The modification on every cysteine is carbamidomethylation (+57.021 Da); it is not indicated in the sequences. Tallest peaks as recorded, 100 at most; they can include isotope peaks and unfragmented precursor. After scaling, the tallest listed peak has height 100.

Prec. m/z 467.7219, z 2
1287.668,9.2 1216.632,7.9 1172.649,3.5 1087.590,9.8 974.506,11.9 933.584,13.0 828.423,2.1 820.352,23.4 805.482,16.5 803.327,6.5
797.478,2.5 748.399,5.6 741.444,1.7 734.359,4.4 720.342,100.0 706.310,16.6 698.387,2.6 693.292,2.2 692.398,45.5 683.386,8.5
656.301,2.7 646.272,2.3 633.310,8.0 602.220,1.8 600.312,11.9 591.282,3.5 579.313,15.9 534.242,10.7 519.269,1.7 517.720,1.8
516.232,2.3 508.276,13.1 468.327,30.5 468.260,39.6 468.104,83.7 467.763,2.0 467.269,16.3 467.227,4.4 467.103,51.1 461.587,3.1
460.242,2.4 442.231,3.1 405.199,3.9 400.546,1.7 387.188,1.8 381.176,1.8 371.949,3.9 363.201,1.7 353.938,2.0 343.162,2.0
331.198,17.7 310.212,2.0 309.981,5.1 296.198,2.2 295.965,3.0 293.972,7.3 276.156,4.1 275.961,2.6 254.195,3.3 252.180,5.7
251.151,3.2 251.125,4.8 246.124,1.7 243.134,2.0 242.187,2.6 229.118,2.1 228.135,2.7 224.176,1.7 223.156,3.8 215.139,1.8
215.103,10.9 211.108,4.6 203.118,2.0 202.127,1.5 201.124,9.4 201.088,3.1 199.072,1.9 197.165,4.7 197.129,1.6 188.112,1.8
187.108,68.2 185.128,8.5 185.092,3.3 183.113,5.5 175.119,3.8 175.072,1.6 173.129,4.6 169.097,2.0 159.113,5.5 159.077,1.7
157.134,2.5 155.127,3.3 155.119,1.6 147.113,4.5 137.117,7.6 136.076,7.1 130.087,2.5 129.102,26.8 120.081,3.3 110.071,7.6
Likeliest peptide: DVSVEEEK
How sure: 0.98
Runners-up: -
Modified residues: none; Chemical formula: C38H63N9O18; Theoretical neutral mass: 933.4291 Da; Matched intensity: 27%; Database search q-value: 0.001; Protein match: Cytochrome b-245 chaperone 1 (CYBC1, Q9BQA9); Protein positions: 109-116; Observed mass: 933.429 Da; Residues the ladder does not order: D1-V2
Assignments: y1-H2O (129.102), y1-NH3 (130.087), y1 (147.113), a2 (187.108), a2 13C (188.112), b2 (215.103), y2 (276.156), y3-H2O (387.188), y3 (405.199), y4-H2O (516.232), y4 (534.242), y5 (633.310), y6 (720.342)

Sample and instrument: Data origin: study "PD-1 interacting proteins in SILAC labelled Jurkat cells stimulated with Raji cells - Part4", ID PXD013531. The sample was sourced from Homo sapiens. Recorded for this sample: strain: Jurkat T cells with heavy-labelled Raji B cells; material: PD-1-OST affinity-purified complexes from cell lysate; extract: Strep-Tactin affinity purification. Proteins were subjected to digestion with trypsin. Data acquired on Orbitrap Fusion Lumos. Fragment peaks have been charge-reduced to 1+ wherever their charge could be determined.